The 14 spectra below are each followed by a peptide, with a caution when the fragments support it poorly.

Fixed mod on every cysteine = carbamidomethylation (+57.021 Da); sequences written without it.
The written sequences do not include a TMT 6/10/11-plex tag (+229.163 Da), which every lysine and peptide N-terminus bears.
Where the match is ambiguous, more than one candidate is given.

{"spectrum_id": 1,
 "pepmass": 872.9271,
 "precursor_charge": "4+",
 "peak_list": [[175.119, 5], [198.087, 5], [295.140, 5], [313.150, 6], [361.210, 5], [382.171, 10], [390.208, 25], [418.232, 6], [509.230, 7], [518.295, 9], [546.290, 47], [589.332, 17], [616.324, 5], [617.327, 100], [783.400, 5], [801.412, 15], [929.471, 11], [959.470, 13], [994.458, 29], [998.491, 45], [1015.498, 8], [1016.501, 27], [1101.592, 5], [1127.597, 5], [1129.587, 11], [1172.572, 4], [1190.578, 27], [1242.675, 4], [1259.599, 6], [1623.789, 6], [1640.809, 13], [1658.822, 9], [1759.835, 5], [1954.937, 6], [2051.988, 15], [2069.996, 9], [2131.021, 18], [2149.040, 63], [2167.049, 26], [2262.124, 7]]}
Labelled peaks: 175.119 y1 | 390.208 y3 | 994.458 y9 | 1190.578 y11 | 361.210 b1 | 418.232 b2 | 546.290 b3 | 617.327 b4 | 801.412 b6 | 929.471 b7 | 1016.501 b8 | 1129.587 b9 | 1242.675 b10 | 1172.572 y11-H2O | 1259.599 y12-H3PO4 | 1640.809 y15-H3PO4 | 1954.937 y18-H3PO4 | 2051.988 y19-H3PO4 | 2149.040 y20-H3PO4 | 2262.124 y21-H3PO4 | 783.400 b6-H2O | 998.491 b8-H2O | 518.295 a3 | 589.332 a4 | 1101.592 a9 | 295.140 int(PSQ-H2O) | 313.150 int(PSQ)
Candidate peptides:
* MGQAPSQSLLPPAQDQPRS(+79.97)PVPSAFSDQSR | confident
Calculated mass: 3487.6758 Da
Backbone bonds with an ion: 13 of 29

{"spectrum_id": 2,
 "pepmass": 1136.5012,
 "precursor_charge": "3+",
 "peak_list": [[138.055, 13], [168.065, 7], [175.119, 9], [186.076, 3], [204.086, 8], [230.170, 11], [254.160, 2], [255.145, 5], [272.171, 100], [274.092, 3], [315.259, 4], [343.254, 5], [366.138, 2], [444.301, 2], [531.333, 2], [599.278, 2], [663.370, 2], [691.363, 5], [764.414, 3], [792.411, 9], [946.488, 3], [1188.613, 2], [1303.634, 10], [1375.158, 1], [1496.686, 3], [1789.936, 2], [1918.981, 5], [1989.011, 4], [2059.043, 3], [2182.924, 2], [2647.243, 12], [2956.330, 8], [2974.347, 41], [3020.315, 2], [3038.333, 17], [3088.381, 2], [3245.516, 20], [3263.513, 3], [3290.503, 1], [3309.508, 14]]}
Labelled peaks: 175.119 y1 | 272.171 y2 | 343.254 b1 | 444.301 b2 | 531.333 b3 | 691.363 b4 | 792.411 b5 | 946.488 b7 | 1188.613 b9 | 1303.634 b10 | 1789.936 b12 | 1918.981 b13 | 254.160 y2-H2O | 255.145 y2-NH3 | 599.278 y5-CH4SO | 2059.043 b15-H3PO4 | 2647.243 b20-H3PO4 | 3038.333 b23-H3PO4 | 315.259 a1 | 663.370 a4 | 764.414 a5 | 230.170 cleaved tag
Candidate peptides:
* LTSCTPGLEDEKEAS(+79.97)ENETDM(+15.99)EDPR | leaning
* LTSCTPGLEDEKEASENET(+79.97)DM(+15.99)EDPR | doubtful

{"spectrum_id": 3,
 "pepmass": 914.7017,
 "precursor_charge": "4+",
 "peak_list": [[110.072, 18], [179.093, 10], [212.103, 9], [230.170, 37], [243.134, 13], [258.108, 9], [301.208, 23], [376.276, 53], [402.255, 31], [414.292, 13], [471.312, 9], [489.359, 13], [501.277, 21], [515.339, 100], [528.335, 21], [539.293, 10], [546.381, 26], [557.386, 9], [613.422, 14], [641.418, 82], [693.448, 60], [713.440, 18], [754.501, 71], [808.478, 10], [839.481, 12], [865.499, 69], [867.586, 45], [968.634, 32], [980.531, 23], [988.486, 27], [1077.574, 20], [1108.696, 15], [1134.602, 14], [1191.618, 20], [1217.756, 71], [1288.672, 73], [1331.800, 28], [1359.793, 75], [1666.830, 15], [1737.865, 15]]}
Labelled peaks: 402.255 b2 | 515.339 b3 | 713.440 b5 | 1288.672 b12 | 839.481 b7-H2O | 230.170 cleaved tag
Candidate peptides:
* TALPTSGSSAGELELLAGEVPARSPGAFDM(+15.99)S(+79.97)GVR | doubtful
* TALPTS(+79.97)GSSAGELELLAGEVPARSPGAFDM(+15.99)SGVR | doubtful
* TALPTSGSSAGELELLAGEVPARS(+79.97)PGAFDM(+15.99)SGVR | doubtful
* TALPTSGS(+79.97)SAGELELLAGEVPARSPGAFDM(+15.99)SGVR | doubtful

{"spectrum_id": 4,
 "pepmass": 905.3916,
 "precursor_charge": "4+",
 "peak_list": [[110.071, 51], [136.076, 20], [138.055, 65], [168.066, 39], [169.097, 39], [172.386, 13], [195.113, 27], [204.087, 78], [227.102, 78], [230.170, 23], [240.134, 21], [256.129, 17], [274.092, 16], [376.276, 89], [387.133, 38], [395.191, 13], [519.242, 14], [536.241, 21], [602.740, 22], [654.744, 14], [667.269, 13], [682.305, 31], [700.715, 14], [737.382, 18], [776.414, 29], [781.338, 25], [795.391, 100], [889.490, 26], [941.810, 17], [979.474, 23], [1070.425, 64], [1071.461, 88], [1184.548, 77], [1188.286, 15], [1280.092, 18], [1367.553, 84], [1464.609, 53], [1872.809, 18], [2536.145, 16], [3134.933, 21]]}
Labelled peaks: 1070.425 y9 | 1367.553 y12 | 1464.609 y13 | 781.338 y14 2+ | 519.242 b2 | 682.305 b3 | 795.391 b4 | 1071.461 b6 | 1184.548 b7 | 169.097 int(PA) | 195.113 int(PP) | 227.102 int(PE) | 240.134 int(PAA) | 387.133 int(CPE) | 395.191 int(PPEA) | 110.071 H immonium | 136.076 Y immonium | 230.170 cleaved tag
Candidate peptides:
* CEYLM(+15.99)ELM(+15.99)TPAACPEPPPEAPTEDDHDEL | fairly confident
Calculated mass: 3617.5397 Da
Backbone bonds with an ion: 9 of 28

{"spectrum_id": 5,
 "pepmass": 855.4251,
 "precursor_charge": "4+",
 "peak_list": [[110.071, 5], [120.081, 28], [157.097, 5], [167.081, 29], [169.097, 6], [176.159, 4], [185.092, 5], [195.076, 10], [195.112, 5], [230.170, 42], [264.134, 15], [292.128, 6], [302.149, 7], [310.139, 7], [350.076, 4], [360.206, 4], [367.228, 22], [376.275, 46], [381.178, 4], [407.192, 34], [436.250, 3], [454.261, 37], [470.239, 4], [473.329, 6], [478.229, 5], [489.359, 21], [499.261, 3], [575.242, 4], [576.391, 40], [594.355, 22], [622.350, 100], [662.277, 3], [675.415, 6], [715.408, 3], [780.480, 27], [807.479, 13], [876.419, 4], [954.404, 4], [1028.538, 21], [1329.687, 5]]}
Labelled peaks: 376.275 y1 | 489.359 y2 | 576.391 y3 | 780.480 y5 | 367.228 b1 | 454.261 b2 | 622.350 b4 | 360.206 b5 2+ | 1028.538 b8 | 1329.687 b11 | 436.250 b2-H2O | 594.355 a4 | 157.097 int(SP-CO) | 167.081 int(SP-H2O) | 169.097 int(PA) | 185.092 int(SP) | 195.112 int(PP) | 292.128 int(GFS) | 302.149 int(PGF) | 310.139 int(PPD) | 381.178 int(PPAD) | 407.192 int(PPPD) | 470.239 int(PGFPA) | 478.229 int(PPPAD) | 110.071 H immonium | 120.081 F immonium | 230.170 cleaved tag
Candidate peptides:
* HSPAPPPDPGFPAPSPPPADS(+79.97)PSEGFSLK | tentative
* HSPAPPPDPGFPAPS(+79.97)PPPADSPSEGFSLK | doubtful
* HSPAPPPDPGFPAPSPPPADSPS(+79.97)EGFSLK | doubtful

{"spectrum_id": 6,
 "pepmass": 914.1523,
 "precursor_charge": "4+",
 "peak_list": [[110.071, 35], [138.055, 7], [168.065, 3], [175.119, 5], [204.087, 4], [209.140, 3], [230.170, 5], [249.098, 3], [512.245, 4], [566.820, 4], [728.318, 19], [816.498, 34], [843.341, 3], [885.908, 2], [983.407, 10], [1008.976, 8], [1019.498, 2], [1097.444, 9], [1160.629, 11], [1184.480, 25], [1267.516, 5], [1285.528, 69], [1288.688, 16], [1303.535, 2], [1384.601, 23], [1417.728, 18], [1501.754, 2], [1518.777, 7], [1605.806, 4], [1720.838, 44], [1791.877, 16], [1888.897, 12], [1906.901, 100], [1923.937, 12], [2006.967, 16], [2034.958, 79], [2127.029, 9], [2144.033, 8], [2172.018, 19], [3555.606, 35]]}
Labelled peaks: 175.119 y1 | 512.245 y4 | 728.318 y6 | 843.341 y7 | 816.498 b3 | 1160.629 b6 | 1288.688 b7 | 1417.728 b8 | 1518.777 b9 | 1605.806 b10 | 1720.838 b11 | 1791.877 b12 | 1906.901 b13 | 2034.958 b14 | 2172.018 b15 | 983.407 y9-H3PO4 | 1097.444 y10-H3PO4 | 1184.480 y11-H3PO4 | 1285.528 y12-H3PO4 | 1384.601 y13-H3PO4 | 1501.754 b9-NH3 | 1888.897 b13-H2O | 1008.976 b14-H2O 2+ | 2006.967 a14 | 2144.033 a15 | 110.071 H immonium | 230.170 cleaved tag
Candidate peptides:
* NKDQSEQETSDADQHVTSNAS(+79.97)DSESSYR | confident
Calculated mass: 3652.5804 Da
Backbone bonds with an ion: 15 of 27

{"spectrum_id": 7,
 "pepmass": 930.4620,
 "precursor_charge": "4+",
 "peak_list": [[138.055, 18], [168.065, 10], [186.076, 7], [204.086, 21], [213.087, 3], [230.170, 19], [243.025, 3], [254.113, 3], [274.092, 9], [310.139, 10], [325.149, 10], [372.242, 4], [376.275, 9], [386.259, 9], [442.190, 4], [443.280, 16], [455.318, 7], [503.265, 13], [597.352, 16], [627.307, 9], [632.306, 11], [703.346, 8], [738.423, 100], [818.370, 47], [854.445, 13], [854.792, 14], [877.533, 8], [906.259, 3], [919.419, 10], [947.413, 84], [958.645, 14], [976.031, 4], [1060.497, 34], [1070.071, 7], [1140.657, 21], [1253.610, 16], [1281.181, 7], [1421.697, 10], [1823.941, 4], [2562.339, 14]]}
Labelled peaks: 738.423 y7 | 1253.610 y12 | 627.307 y12 2+ | 1421.697 y14 | 503.265 b3 | 632.306 b4 | 703.346 b5 | 818.370 b6 | 947.413 b7 | 1060.497 b8 | 1070.071 y19-H3PO4 2+ | 1281.181 y23-H3PO4 2+ | 919.419 a7 | 213.087 int(PD) | 310.139 int(PPD) | 455.318 int(PK) | 877.533 int(PPDLPK) | 230.170 cleaved tag
Candidate peptides:
* SADEADELPPDLPKPPS(+79.97)PAPSSEDPGLAQPR | fairly confident
Calculated mass: 3717.8181 Da
Backbone bonds with an ion: 9 of 30

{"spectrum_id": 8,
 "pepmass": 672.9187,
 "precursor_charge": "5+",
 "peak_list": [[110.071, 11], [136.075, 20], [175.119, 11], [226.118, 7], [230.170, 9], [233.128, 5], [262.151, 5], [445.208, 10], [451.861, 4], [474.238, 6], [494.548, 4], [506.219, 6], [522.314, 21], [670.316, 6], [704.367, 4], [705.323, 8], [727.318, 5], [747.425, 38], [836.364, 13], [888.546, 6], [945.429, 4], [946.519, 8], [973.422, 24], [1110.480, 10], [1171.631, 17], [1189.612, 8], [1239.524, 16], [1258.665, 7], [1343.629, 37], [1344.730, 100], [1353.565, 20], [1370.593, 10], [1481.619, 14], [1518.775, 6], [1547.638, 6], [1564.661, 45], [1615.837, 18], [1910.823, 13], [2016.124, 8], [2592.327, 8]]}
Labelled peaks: 175.119 y1 | 522.314 y4 | 747.425 y6 | 946.519 y8 | 1171.631 y10 | 1258.665 y11 | 1518.775 y13 | 1615.837 y14 | 474.238 b2 | 705.323 b5 | 836.364 b6 | 973.422 b7 | 1110.480 b8 | 1239.524 b9 | 1353.565 b10 | 451.861 b10 3+ | 1481.619 b11 | 494.548 b11 3+ | 1564.661 b12-H2O | 945.429 a7 | 226.118 int(PQ) | 445.208 int(PPYS) | 670.316 int(PPYSPQ) | 110.071 H immonium | 136.075 Y immonium | 230.170 cleaved tag
Candidate peptides:
* EDSSGMHHENQTYPPYSPQAQPQPIHR | confident
Calculated mass: 3359.5581 Da
Backbone bonds with an ion: 16 of 26

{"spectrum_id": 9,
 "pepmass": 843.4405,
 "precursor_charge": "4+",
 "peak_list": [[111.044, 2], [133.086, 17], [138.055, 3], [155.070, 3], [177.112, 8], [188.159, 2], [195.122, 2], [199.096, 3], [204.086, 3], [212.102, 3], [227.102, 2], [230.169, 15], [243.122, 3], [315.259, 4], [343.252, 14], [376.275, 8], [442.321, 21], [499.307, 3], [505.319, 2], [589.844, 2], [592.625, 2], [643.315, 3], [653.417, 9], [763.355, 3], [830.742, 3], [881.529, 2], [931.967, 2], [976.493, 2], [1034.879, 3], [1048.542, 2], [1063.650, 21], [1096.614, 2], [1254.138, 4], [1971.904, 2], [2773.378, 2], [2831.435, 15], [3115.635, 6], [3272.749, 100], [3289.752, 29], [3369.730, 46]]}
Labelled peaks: 376.275 y1 | 1063.650 y6 | 589.844 y7 2+ | 830.742 y19 3+ | 343.252 b1 | 442.321 b2 | 653.417 b4 | 881.529 b6 | 1096.614 b9 | 1254.138 y20-H3PO4 2+ | 2831.435 y23-H3PO4 | 315.259 a1 | 230.169 cleaved tag
Candidate peptides:
* IVPNIDAGSIIS(+79.97)DTERSDDGKESGK | doubtful
* IVPNIDAGSIISDTERS(+79.97)DDGKESGK | doubtful
* IVPNIDAGSIISDT(+79.97)ERSDDGKESGK | doubtful

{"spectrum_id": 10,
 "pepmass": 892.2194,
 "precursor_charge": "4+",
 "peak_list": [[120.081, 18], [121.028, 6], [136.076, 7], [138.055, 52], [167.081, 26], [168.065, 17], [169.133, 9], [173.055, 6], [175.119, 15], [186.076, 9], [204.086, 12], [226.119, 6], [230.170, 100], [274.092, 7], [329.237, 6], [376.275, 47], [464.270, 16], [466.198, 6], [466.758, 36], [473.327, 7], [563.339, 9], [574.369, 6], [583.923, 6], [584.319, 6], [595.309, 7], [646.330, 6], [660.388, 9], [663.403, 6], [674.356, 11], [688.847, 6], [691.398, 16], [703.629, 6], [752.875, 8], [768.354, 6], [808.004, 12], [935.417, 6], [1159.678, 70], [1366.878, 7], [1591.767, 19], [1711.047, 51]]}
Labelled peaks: 175.119 y1 | 1159.678 y11 | 1711.047 y14 | 466.758 b4 2+ | 595.309 b6 2+ | 752.875 b8 2+ | 1591.767 b9 | 120.081 F immonium | 230.170 cleaved tag
Candidate peptides:
* DKDDQEWESPS(+79.97)PPKPTVFISGVIAR | fairly confident
Calculated mass: 3564.8474 Da
Backbone bonds with an ion: 7 of 24

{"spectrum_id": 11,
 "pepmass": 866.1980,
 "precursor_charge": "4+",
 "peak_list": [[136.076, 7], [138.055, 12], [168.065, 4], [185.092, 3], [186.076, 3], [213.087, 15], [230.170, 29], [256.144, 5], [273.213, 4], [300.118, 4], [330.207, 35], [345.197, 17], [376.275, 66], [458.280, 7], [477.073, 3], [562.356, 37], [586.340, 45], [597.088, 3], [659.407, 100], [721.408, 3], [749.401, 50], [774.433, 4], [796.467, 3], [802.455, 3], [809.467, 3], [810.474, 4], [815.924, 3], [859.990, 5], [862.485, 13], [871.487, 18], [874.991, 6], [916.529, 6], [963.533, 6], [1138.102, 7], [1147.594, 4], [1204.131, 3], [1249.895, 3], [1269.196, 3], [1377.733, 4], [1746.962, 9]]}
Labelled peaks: 376.275 y1 | 562.356 y2 | 659.407 y3 | 330.207 y3 2+ | 774.433 y4 | 871.487 y5 | 345.197 b1 | 458.280 b2 | 586.340 b3 | 749.401 b4 | 862.485 b5 | 963.533 b6 | 809.467 b10-H3PO4 2+ | 1746.962 b11-H3PO4 | 721.408 a4 | 185.092 int(SP) | 213.087 int(PD) | 300.118 int(SPD) | 136.076 Y immonium | 230.170 cleaved tag
Candidate peptides:
* DLQYITVS(+79.97)KEELSSGDSLSPDPWK | leaning
* DLQYITVSKEELSSGDSLS(+79.97)PDPWK | doubtful

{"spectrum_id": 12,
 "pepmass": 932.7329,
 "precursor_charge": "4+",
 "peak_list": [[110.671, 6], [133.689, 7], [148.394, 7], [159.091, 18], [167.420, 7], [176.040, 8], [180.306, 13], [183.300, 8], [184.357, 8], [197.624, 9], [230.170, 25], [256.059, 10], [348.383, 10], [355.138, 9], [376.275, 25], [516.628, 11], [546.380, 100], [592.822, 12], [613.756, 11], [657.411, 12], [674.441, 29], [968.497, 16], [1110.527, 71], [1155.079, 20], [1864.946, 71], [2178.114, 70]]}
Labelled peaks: 376.275 y1 | 546.380 y3 | 674.441 y4 | 1110.527 b7 | 1864.946 b12 | 968.497 b13 2+ | 2178.114 b15 | 1155.079 b16 2+ | 657.411 y4-NH3 | 159.091 W immonium | 230.170 cleaved tag
Candidate peptides:
* FFEEVNDPAKNDALEMVEETTWQGLK | fairly confident
Calculated mass: 3726.9060 Da
Backbone bonds with an ion: 8 of 25

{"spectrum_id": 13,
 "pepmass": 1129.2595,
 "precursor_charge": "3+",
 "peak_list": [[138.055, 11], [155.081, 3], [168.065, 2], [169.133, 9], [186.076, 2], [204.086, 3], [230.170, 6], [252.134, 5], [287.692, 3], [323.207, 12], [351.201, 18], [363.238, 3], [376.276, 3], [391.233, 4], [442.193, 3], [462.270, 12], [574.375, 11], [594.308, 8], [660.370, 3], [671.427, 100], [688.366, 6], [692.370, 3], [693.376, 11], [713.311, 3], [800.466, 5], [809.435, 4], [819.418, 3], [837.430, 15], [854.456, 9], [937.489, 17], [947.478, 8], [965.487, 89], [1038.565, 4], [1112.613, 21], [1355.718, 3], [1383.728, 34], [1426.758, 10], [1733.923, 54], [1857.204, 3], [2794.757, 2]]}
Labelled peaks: 376.276 y1 | 574.375 y3 | 287.692 y3 2+ | 671.427 y4 | 800.466 y5 | 1112.613 y8 | 1383.728 y11 | 692.370 y11 2+ | 1733.923 y15 | 594.308 b4 | 693.376 b5 | 837.430 b7 | 965.487 b8 | 1355.718 b12 | 1426.758 b13 | 819.418 b7-H2O | 947.478 b8-H2O | 809.435 a7 | 937.489 a8 | 155.081 int(PG) | 252.134 int(PGP) | 351.201 int(PGPV) | 391.233 int(PPPV) | 442.193 int(PSQE) | 462.270 int(PPPVA) | 230.170 cleaved tag
Candidate peptides:
* YGGSVGSQPPPVAPEPGPVPSSPSQEPPTK | fairly confident
Calculated mass: 3384.7607 Da
Backbone bonds with an ion: 13 of 29

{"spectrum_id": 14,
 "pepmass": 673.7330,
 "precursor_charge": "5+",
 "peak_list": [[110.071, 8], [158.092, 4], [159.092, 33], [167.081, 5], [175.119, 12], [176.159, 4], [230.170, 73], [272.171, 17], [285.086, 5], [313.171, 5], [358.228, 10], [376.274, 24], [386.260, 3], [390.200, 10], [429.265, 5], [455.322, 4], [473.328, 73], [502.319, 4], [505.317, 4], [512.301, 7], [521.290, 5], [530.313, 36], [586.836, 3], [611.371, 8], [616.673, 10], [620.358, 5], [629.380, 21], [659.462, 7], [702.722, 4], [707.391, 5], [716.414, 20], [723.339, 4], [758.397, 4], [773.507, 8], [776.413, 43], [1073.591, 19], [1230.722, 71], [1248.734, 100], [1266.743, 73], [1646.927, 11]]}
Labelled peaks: 175.119 y1 | 272.171 y2 | 358.228 b1 | 429.265 b2 | 530.313 b3 | 629.380 b4 | 716.414 b5 | 158.092 y1-NH3 | 1646.927 y13-H3PO4 | 512.301 b3-H2O | 611.371 b4-H2O | 502.319 a3 | 159.092 W immonium | 230.170 cleaved tag
Candidate peptides:
* QATVSWDSGGSDEAPPKPSRPGYPS(+79.97)PR | leaning
* QATVSWDSGGSDEAPPKPS(+79.97)RPGYPSPR | doubtful
* QATVSWDSGGSDEAPPKPSRPGY(+79.97)PSPR | doubtful

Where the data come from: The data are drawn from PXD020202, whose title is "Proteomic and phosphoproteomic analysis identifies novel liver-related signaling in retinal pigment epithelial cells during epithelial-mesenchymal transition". Sample: Homo sapiens. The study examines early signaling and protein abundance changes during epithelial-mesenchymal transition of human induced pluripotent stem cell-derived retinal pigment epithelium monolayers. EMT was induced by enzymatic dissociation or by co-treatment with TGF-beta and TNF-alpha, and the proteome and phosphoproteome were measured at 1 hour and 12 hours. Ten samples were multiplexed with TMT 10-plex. The digestion used trypsin. The measurements were made on Q Exactive. Fragments with a clear isotope pattern were recalculated as singly charged ions.